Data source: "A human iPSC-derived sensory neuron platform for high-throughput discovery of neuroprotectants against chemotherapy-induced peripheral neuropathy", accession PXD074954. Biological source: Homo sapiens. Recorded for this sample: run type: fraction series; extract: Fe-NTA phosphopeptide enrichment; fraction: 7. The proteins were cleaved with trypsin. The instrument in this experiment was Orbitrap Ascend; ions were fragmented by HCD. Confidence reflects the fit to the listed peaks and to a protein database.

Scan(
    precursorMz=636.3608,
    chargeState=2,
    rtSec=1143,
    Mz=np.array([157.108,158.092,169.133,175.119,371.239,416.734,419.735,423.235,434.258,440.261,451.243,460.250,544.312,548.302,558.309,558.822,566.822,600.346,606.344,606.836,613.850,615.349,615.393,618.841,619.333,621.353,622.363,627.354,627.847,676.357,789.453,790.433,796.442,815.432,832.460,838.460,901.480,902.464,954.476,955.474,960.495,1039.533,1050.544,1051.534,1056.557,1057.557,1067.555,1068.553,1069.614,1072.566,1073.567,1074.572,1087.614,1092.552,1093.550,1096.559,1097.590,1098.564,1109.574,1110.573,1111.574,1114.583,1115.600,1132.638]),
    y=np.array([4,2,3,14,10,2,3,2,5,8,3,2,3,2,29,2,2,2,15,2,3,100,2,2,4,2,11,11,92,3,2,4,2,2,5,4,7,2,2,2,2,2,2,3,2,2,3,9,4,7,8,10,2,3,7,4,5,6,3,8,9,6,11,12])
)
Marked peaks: -
Peptide: unknown
Precursor neutral mass: 1270.707 Da